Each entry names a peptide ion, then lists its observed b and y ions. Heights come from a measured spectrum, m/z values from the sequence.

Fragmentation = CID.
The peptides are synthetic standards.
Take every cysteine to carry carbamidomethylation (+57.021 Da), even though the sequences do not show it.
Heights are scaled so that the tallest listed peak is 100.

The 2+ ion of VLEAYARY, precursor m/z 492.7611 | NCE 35
(182.0812 34) [y1]; (213.1598 40) [b2]; (286.6450 2) [y4^2+]
(338.1823 9) [y2]; (342.2024 16) [b3]; (386.6848 3) [y6^2+]
(402.2242 20) [b7^2+]; (409.2194 21) [y3]; (413.2395 19) [b4]
(443.2269 7) [y7^2+]; (572.2827 43) [y4]; (576.3028 11) [b5]
(643.3198 37) [y5]; (647.3399 4) [b6]; (772.3624 100) [y6]
(803.4410 42) [b7]; (885.4465 3) [y7]

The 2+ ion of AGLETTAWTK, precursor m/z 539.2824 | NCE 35
(242.1499 17) [b3]; (248.1605 14) [y2]; (371.1925 28) [b4]
(418.7111 1) [y7^2+]; (434.2398 27) [y3]; (472.2402 14) [b5]
(475.2531 48) [y8^2+]; (503.7638 5) [y9^2+]; (505.2769 29) [y4]
(573.2878 7) [b6]; (606.3246 40) [y5]; (644.3250 13) [b7]
(707.3723 100) [y6]; (830.4043 15) [b8]; (836.4149 73) [y7]
(931.4520 9) [b9]; (949.4989 4) [y8]; (1006.5204 4) [y9]

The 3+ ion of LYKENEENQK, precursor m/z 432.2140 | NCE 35
(275.1714 1) [y2]; (277.1547 6) [b2]; (324.6712 2) [b5^2+]
(381.1748 1) [y6^2+]; (389.2143 15) [y3]; (405.2496 2) [b3]
(453.7138 2) [b7^2+]; (509.7436 47) [y8^2+]; (510.7353 21) [b8^2+]
(518.2569 11) [y4]; (534.2922 1) [b4]; (574.7646 2) [b9^2+]
(591.2753 100) [y9^2+]; (647.2995 2) [y5]; (648.3351 2) [b5]
(890.3850 2) [y7]

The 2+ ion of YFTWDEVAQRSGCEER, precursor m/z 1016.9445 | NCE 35
(304.1616 6) [y2]; (412.1867 2) [b3]; (433.2041 1) [y3]
(546.7462 2) [y9^2+]; (596.2804 13) [y10^2+]; (650.2562 7) [y5]
(660.8017 100) [y11^2+]; (713.2930 1) [b5]; (718.3151 5) [y12^2+]
(737.2883 15) [y6]; (811.3548 4) [y13^2+]; (842.3356 1) [b6]
(861.8787 7) [y14^2+]; (893.3894 2) [y7]; (935.4128 4) [y15^2+]
(941.4039 3) [b7]; (1092.4851 2) [y9]; (1191.5535 3) [y10]
(1296.6007 8) [b10]; (1320.5961 2) [y11]; (1383.6328 3) [b11]
(1440.6543 2) [b12]; (1729.7275 12) [b14]; (1858.7701 10) [b15]

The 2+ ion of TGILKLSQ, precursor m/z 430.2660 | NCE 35
(147.0764 11) [y1]; (159.0764 9) [b2]; (234.1084 6) [y2]
(272.1605 32) [b3]; (347.1925 6) [y3]; (351.2314 22) [y6^2+]
(357.2314 6) [b7^2+]; (379.7422 3) [y7^2+]; (385.2445 15) [b4]
(475.2875 27) [y4]; (513.3395 4) [b5]; (588.3715 100) [y5]
(626.4236 7) [b6]; (701.4556 22) [y6]; (713.4556 16) [b7]
(758.4771 5) [y7]

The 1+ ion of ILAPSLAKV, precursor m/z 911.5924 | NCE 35
(298.2125 10) [b3]; (317.2183 3) [y3]; (395.2653 3) [b4]
(430.3024 4) [y4]; (482.2973 17) [b5]; (517.3344 3) [y5]
(595.3813 30) [b6]; (614.3872 100) [y6]; (666.4185 37) [b7]
(685.4243 46) [y7]; (794.5134 22) [b8]; (798.5084 11) [y8]

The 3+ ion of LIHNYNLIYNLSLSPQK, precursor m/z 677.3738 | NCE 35
(227.1754 1) [b2]; (239.6423 1) [b4^2+]; (275.1714 3) [y2]
(364.2343 2) [b3]; (372.2242 35) [y3]; (378.1954 1) [b6^2+]
(386.7318 2) [y7^2+]; (434.7374 10) [b7^2+]; (443.7533 4) [y8^2+]
(459.2562 100) [y4]; (478.2773 2) [b4]; (491.2794 21) [b8^2+]
(525.2849 23) [y9^2+]; (572.3402 35) [y5]; (581.8270 4) [y10^2+]
(629.8326 34) [b10^2+]; (638.3690 2) [y11^2+]; (641.3406 9) [b5]
(659.3723 95) [y6]; (686.3746 20) [b11^2+]; (695.3904 3) [y12^2+]
(729.8906 43) [b12^2+]; (755.3835 7) [b6]; (772.4564 24) [y7]
(786.4327 79) [b13^2+]; (829.9487 68) [b14^2+]; (868.4676 29) [b7]
(878.4750 5) [b15^2+]; (886.4993 22) [y8]; (902.4730 18) [y15^2+]
(942.5043 27) [b16^2+]; (959.0151 3) [y16^2+]; (981.5516 23) [b8]
(1049.5626 25) [y9]; (1144.6150 5) [b9]; (1162.6466 2) [y10]
(1258.6578 4) [b10]

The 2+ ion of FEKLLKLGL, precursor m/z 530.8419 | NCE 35
(189.1234 8) [y2]; (259.6523 3) [b4^2+]; (277.1183 26) [b2]
(302.2074 10) [y3]; (380.2418 1) [b6^2+]; (392.7864 100) [y7^2+]
(405.2133 14) [b3]; (430.3024 39) [y4]; (436.7838 20) [b7^2+]
(457.3077 9) [y8^2+]; (465.2946 13) [b8^2+]; (518.2973 42) [b4]
(543.3865 60) [y5]; (631.3813 31) [b5]; (656.4705 77) [y6]
(759.4763 13) [b6]; (784.5655 68) [y7]; (872.5604 12) [b7]
(913.6081 6) [y8]; (929.5818 2) [b8]

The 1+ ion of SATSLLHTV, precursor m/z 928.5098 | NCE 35
(356.1928 21) [y3]; (460.2402 3) [b5]; (469.2769 8) [y4]
(573.3243 7) [b6]; (582.3610 3) [y5]; (669.3930 5) [y6]
(710.3832 76) [b7]; (770.4407 6) [y7]; (811.4308 100) [b8]

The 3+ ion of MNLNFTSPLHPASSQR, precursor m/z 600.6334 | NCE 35
(246.0907 20) [b2]; (323.1694 5) [y6^2+]; (359.1747 13) [b3]
(391.6988 6) [y7^2+]; (448.2408 1) [y8^2+]; (473.2177 10) [b4]
(477.2416 2) [y4]; (496.7672 36) [y9^2+]; (540.2833 42) [y10^2+]
(548.2787 1) [y5]; (578.2844 6) [b10^2+]; (590.8071 71) [y11^2+]
(620.2861 12) [b5]; (645.3315 14) [y6]; (662.3293 1) [b12^2+]
(664.3413 67) [y12^2+]; (721.3338 94) [b6]; (777.9048 100) [y14^2+]
(782.3904 2) [y7]; (808.3658 31) [b7]; (834.9263 16) [y15^2+]
(992.5272 1) [y9]